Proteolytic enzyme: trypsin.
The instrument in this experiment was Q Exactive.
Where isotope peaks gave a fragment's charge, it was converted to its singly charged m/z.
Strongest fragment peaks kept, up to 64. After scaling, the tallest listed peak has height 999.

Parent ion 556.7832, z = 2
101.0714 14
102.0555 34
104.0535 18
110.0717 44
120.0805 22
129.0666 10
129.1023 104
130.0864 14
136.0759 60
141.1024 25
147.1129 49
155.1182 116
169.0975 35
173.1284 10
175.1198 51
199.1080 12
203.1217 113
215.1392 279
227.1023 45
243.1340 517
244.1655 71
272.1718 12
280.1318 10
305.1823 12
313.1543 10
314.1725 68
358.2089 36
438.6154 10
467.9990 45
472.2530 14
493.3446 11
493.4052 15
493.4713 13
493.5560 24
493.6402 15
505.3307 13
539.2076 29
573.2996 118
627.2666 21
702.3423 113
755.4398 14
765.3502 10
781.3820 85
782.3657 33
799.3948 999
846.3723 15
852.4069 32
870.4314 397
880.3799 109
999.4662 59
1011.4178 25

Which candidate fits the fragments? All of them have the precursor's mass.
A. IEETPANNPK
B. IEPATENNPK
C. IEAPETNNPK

Answer: C, IEAPETNNPK.

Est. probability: 0.99
What each peak is: 102.0555 [immonium E], 129.1023 [y1-H2O], 130.0864 [y1-NH3], 141.1024 [int AP-CO], 147.1129 [y1], 169.0975 [int AP], 199.1080 [int PE-CO], 215.1392 [a2], 227.1023 [int PE], 243.1340 [b2], 244.1655 [y2], 314.1725 [b3], 358.2089 [y3], 472.2530 [y4], 573.2996 [y5], 702.3423 [y6], 781.3820 [y7-H2O], 782.3657 [y7-NH3], 799.3948 [y7], 870.4314 [y8], 999.4662 [y9]